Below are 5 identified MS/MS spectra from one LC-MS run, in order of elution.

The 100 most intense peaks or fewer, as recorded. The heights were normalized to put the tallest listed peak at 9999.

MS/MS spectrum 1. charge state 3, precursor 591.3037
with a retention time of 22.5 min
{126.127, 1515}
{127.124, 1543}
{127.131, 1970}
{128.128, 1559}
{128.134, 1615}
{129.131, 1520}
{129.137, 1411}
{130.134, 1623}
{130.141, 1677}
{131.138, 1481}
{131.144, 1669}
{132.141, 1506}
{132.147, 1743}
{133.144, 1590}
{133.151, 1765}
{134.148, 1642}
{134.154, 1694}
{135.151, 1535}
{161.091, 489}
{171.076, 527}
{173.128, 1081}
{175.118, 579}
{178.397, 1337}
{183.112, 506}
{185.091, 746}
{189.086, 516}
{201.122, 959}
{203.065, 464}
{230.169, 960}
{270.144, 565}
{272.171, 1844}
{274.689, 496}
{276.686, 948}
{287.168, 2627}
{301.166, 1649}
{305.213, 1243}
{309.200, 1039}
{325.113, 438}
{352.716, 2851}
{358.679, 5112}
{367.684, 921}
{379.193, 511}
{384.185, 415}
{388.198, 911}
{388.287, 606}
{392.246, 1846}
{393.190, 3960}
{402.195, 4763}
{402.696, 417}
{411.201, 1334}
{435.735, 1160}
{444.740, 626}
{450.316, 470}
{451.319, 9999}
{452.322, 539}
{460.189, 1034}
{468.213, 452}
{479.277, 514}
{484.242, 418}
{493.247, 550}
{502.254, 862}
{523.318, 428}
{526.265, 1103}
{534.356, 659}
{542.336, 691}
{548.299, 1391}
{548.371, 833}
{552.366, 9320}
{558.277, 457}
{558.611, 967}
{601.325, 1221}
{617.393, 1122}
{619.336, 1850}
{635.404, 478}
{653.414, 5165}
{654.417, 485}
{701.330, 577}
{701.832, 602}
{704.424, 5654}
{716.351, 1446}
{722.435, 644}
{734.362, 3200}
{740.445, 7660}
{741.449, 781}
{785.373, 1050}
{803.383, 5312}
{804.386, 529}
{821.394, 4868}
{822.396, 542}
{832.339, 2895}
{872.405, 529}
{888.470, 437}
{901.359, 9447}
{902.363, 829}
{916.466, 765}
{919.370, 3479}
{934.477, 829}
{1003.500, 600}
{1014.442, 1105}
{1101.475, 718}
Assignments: 126.127 (reporter ion), 127.124 (reporter ion), 127.131 (reporter ion), 128.128 (reporter ion), 128.134 (reporter ion), 129.131 (reporter ion), 129.137 (reporter ion), 130.134 (reporter ion), 130.141 (reporter ion), 131.138 (reporter ion), 131.144 (reporter ion), 132.141 (reporter ion), 132.147 (reporter ion), 133.144 (reporter ion), 133.151 (reporter ion), 134.148 (reporter ion), 134.154 (reporter ion), 135.151 (reporter ion), 161.091 (internal ST-CO), 171.076 (internal ST-H2O), 173.128 (internal SL-CO), 183.112 (internal SL-H2O), 189.086 (internal ST), 201.122 (internal SL), 203.065 (internal DS), 276.686 (y2++), 305.213 (intact tag), 392.246 (b1), 451.319 (y1), 452.322 (y1 M+1), 479.277 (b2), 534.356 (y2-H2O), 548.299 (b3-H3PO4), 552.366 (y2), 619.336 (b4-H3PO4), 635.404 (y3-H2O), 653.414 (y3), 654.417 (y3 M+1), 722.435 (y4-H2O), 734.362 (b5-H3PO4), 740.445 (y4), 741.449 (y4 M+1), 821.394 (b6-H3PO4), 822.396 (b6-H3PO4 M+1), 832.339 (b5), 901.359 (b6-H2O), 902.363 (b6-H2O M+1), 919.370 (b6), 934.477 (b7-H3PO4), 1014.442 (b7-H2O), 1101.475 (b8-H2O)
Top candidate: (+304.21)-SSS(+79.97)ADSLSTTK(+304.21)
Confidence: probable, 95%
PTMs: a TMTpro tag on the N-terminus, phosphorylation on S3 and a TMTpro tag on K11
Matched intensity: 62%
From protein: Exonuclease 1 (EXO1, Q9UQ84)

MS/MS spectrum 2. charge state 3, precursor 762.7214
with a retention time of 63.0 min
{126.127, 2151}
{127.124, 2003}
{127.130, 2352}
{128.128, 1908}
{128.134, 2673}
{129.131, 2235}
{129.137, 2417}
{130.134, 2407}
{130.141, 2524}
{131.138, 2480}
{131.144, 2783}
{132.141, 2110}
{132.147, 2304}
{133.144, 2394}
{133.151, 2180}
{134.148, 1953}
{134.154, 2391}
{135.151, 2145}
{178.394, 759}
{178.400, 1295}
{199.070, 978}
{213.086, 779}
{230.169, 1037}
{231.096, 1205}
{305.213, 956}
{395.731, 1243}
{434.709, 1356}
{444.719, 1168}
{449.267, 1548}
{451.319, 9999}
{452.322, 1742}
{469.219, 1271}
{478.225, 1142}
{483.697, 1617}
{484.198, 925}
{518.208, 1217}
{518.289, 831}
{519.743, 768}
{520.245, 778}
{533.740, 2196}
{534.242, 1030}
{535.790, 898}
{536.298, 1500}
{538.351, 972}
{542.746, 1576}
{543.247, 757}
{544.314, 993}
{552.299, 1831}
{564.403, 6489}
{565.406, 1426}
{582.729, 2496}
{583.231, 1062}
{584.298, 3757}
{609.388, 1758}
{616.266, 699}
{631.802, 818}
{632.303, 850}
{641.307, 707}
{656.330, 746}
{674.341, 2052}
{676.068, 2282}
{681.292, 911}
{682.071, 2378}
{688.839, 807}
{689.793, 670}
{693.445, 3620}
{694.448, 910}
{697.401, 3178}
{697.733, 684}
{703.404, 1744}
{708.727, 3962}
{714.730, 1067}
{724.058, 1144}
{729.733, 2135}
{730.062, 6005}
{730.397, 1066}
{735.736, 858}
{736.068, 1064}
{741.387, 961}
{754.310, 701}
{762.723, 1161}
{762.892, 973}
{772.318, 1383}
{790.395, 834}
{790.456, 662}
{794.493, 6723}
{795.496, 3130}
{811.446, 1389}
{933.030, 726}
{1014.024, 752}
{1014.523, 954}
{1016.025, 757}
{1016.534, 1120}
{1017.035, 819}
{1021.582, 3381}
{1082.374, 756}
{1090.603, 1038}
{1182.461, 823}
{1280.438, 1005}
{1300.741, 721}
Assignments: 126.127 (reporter ion), 127.124 (reporter ion), 127.130 (reporter ion), 128.128 (reporter ion), 128.134 (reporter ion), 129.131 (reporter ion), 129.137 (reporter ion), 130.134 (reporter ion), 130.141 (reporter ion), 131.138 (reporter ion), 131.144 (reporter ion), 132.141 (reporter ion), 132.147 (reporter ion), 133.144 (reporter ion), 133.151 (reporter ion), 134.148 (reporter ion), 134.154 (reporter ion), 135.151 (reporter ion), 305.213 (intact tag), 395.731 (b4-H3PO4++), 444.719 (b4++), 451.319 (y1), 452.322 (y1 M+1), 534.242 (internal LRS(+79.97)P), 538.351 (y2), 584.298 (b7-H3PO4++), 609.388 (y3), 730.062 (parent-H3PO4+++), 730.397 (parent-H3PO4+++ M+1), 741.387 (parent-CH4SO+++), 762.723 (parent+++), 790.395 (b11-H3PO4++), 790.456 (b4-H3PO4), 811.446 (y5), 1021.582 (y7), 1090.603 (y8-H3PO4), 1300.741 (y10-H3PO4)
Top candidate: (+304.21)-M(+15.99)LRS(+79.97)PIS(+79.97)PLSDASK(+304.21)
Confidence: secure, 99%
PTMs: a TMTpro tag on the N-terminus, oxidation on M1, phosphorylation on S4, phosphorylation on S7 and a TMTpro tag on K14
Matched intensity: 47%
From protein: AF4/FMR2 family member 3 (AFF3, P51826)

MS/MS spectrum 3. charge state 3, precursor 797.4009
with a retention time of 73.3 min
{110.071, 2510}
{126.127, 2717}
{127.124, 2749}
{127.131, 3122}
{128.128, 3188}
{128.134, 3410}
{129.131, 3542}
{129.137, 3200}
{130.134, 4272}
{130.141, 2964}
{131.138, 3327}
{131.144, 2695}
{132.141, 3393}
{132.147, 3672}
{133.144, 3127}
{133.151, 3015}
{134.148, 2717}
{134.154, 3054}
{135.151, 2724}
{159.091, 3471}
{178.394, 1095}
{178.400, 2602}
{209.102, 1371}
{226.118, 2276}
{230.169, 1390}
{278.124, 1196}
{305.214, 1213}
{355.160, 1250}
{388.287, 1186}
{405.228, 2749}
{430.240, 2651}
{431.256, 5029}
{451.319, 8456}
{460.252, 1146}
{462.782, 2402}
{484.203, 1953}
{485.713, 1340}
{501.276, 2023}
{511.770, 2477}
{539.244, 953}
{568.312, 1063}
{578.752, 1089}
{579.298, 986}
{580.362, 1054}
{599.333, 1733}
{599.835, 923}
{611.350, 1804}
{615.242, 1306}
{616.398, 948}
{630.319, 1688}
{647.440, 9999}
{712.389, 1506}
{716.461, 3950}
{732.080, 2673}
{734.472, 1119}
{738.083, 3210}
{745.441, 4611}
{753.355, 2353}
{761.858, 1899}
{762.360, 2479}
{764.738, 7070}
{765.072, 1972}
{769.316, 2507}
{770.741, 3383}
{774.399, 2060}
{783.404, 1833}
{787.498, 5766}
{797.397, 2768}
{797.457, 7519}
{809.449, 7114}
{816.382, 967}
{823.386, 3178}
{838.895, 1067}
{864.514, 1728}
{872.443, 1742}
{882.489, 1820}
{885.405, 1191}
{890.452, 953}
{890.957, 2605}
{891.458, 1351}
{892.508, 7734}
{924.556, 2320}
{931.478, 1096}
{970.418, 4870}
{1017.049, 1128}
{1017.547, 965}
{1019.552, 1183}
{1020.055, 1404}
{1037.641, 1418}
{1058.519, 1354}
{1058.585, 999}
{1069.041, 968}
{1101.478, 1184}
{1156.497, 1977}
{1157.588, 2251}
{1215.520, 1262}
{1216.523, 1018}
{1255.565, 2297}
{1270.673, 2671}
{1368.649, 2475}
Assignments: 110.071 (imm H), 126.127 (reporter ion), 127.124 (reporter ion), 127.131 (reporter ion), 128.128 (reporter ion), 128.134 (reporter ion), 129.131 (reporter ion), 129.137 (reporter ion), 130.134 (reporter ion), 130.141 (reporter ion), 131.138 (reporter ion), 131.144 (reporter ion), 132.141 (reporter ion), 132.147 (reporter ion), 133.144 (reporter ion), 133.151 (reporter ion), 134.148 (reporter ion), 134.154 (reporter ion), 135.151 (reporter ion), 159.091 (imm W), 209.102 (internal HA), 305.214 (intact tag), 431.256 (b2-H3PO4), 451.319 (y1), 462.782 (y6-H3PO4++), 511.770 (y6++), 568.312 (y7++), 647.440 (y3), 716.461 (y4-H3PO4), 753.355 (b10++), 764.738 (parent-H3PO4+++), 765.072 (parent-H3PO4+++ M+1), 787.498 (y5-H3PO4), 797.397 (parent+++), 823.386 (b12-H3PO4++), 872.443 (b6-H3PO4), 882.489 (y13-H3PO4++), 924.556 (y6-H3PO4), 931.478 (y13++), 970.418 (b6), 1037.641 (y7-H3PO4), 1058.519 (b7-H3PO4), 1156.497 (b7), 1157.588 (b8-H3PO4), 1255.565 (b8), 1270.673 (b9-H3PO4), 1368.649 (b9)
Top candidate: (+304.21)-GS(+79.97)PSQEWVIHAS(+79.97)PVK(+304.21)
Confidence: secure, 98%
PTMs: a TMTpro tag on the N-terminus, phosphorylation on S2, phosphorylation on S12 and a TMTpro tag on K15
Matched intensity: 59%
From protein: Kinesin-like protein KIF24 (KIF24, Q5T7B8)

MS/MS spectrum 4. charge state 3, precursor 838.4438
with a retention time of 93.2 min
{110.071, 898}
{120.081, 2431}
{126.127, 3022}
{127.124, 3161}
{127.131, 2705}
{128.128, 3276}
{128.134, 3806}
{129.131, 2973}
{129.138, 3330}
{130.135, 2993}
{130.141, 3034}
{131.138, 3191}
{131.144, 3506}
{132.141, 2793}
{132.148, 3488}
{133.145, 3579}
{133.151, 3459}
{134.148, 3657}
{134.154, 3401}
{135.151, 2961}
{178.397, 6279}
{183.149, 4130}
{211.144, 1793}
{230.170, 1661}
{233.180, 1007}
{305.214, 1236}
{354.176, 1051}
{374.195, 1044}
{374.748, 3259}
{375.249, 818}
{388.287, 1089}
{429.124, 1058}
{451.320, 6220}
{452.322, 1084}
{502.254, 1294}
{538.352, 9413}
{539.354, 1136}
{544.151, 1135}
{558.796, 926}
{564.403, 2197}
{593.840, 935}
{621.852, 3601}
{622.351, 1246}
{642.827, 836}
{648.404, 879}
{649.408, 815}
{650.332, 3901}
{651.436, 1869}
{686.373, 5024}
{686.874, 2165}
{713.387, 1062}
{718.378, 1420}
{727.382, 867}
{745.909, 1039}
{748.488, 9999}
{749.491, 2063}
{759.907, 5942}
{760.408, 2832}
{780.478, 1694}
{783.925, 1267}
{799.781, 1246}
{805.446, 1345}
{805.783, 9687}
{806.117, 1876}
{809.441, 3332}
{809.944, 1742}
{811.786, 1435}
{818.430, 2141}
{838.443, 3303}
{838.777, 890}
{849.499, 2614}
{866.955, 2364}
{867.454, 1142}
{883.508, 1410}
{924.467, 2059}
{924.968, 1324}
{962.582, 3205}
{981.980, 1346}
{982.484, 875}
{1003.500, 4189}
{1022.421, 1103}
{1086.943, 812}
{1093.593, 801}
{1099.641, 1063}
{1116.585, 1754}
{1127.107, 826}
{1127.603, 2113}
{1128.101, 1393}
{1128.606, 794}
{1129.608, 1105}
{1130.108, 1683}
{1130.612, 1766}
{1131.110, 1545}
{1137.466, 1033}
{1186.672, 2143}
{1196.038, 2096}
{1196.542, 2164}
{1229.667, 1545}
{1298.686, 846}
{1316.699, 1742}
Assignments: 110.071 (imm H), 126.127 (reporter ion), 127.124 (reporter ion), 127.131 (reporter ion), 128.128 (reporter ion), 128.134 (reporter ion), 129.131 (reporter ion), 129.138 (reporter ion), 130.135 (reporter ion), 130.141 (reporter ion), 131.138 (reporter ion), 131.144 (reporter ion), 132.141 (reporter ion), 132.148 (reporter ion), 133.145 (reporter ion), 133.151 (reporter ion), 134.148 (reporter ion), 134.154 (reporter ion), 135.151 (reporter ion), 305.214 (intact tag), 354.176 (internal PAGQ), 451.320 (y1), 452.322 (y1 M+1), 564.403 (y2), 593.840 (y8-H3PO4++), 642.827 (y8++), 650.332 (b3), 718.378 (b11-H2O++), 727.382 (b11++), 780.478 (y4), 783.925 (b12++), 805.783 (parent-H3PO4+++), 806.117 (parent-H3PO4+++ M+1), 838.443 (parent+++), 838.777 (parent+++ M+1), 849.499 (y5-H3PO4), 883.508 (y14-H3PO4++), 962.582 (y6-H3PO4), 1003.500 (b7), 1099.641 (y7-H3PO4), 1116.585 (b8), 1186.672 (y8-H3PO4), 1229.667 (b9), 1298.686 (b10-H2O), 1316.699 (b10)
Top candidate: (+304.21)-SEEPAGQILSHLS(+79.97)SELK(+304.21)
Confidence: probable, 95%
PTMs: a TMTpro tag on the N-terminus, phosphorylation on S13 and a TMTpro tag on K17
Matched intensity: 50%
From protein: Serine/arginine repetitive matrix protein 2 (SRRM2, Q9UQ35)

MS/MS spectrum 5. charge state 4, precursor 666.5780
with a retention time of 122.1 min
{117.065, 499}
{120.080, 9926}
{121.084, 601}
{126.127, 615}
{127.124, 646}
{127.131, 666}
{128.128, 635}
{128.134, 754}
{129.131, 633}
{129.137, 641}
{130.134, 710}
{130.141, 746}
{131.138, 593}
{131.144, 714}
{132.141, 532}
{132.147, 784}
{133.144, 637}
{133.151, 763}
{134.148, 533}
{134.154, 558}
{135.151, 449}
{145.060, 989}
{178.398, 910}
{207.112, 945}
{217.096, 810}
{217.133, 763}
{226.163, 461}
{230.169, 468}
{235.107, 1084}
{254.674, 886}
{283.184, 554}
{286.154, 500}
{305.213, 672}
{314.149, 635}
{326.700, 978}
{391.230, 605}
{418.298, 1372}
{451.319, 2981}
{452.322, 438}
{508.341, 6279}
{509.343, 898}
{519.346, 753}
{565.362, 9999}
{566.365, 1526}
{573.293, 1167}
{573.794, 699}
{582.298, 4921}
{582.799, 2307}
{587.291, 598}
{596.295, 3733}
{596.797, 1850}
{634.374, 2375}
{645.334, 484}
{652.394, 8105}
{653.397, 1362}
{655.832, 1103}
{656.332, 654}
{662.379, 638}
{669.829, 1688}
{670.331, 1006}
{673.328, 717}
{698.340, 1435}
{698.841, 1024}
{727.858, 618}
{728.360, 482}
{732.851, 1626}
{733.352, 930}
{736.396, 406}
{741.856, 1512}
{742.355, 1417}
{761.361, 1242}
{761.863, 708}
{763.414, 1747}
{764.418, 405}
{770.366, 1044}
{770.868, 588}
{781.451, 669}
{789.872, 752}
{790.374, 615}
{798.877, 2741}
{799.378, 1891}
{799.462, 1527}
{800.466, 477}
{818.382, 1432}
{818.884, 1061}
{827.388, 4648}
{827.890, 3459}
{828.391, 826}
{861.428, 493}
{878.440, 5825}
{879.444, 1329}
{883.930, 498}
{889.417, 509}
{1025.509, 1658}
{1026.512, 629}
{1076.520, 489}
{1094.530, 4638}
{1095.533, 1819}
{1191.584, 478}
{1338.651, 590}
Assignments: 117.065 (internal GS-CO), 120.080 (imm F), 121.084 (imm F M+1), 126.127 (reporter ion), 127.124 (reporter ion), 127.131 (reporter ion), 128.128 (reporter ion), 128.134 (reporter ion), 129.131 (reporter ion), 129.137 (reporter ion), 130.134 (reporter ion), 130.141 (reporter ion), 131.138 (reporter ion), 131.144 (reporter ion), 132.141 (reporter ion), 132.147 (reporter ion), 133.144 (reporter ion), 133.151 (reporter ion), 134.148 (reporter ion), 134.154 (reporter ion), 135.151 (reporter ion), 145.060 (internal GS), 207.112 (internal FS-CO), 217.096 (internal FS-H2O), 226.163 (y1++), 235.107 (internal FS), 254.674 (y2++), 283.184 (y3++), 305.213 (intact tag), 326.700 (y4++), 391.230 (y5-H2O++), 418.298 (b1), 451.319 (y1), 452.322 (y1 M+1), 508.341 (y2), 509.343 (y2 M+1), 519.346 (b2), 565.362 (y3), 566.365 (y3 M+1), 634.374 (b3), 652.394 (y4), 653.397 (y4 M+1), 736.396 (y13++), 763.414 (b4), 764.418 (b4 M+1), 781.451 (y5-H2O), 799.462 (y5), 800.466 (y5 M+1), 878.440 (b5), 879.444 (b5 M+1), 1025.509 (b6), 1026.512 (b6 M+1), 1094.530 (b7-H3PO4), 1095.533 (b7-H3PO4 M+1), 1191.584 (b8-H3PO4), 1338.651 (b9-H3PO4)
Top candidate: (+304.21)-LTDEDFS(+79.97)PFGSGGGLFSGGK(+304.21)
Confidence: secure, 99%
PTMs: a TMTpro tag on the N-terminus, phosphorylation on S7 and a TMTpro tag on K20
Matched intensity: 61%

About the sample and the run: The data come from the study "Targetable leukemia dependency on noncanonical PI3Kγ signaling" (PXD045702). Sample from Homo sapiens. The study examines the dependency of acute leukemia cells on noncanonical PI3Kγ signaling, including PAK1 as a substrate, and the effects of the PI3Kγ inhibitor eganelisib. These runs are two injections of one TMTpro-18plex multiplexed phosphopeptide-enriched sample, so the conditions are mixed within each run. Recorded for this sample: extract: phosphopeptide enrichment (Fe-NTA). Enzymatic digestion was performed using trypsin. Acquisition: HCD on Orbitrap Fusion Lumos.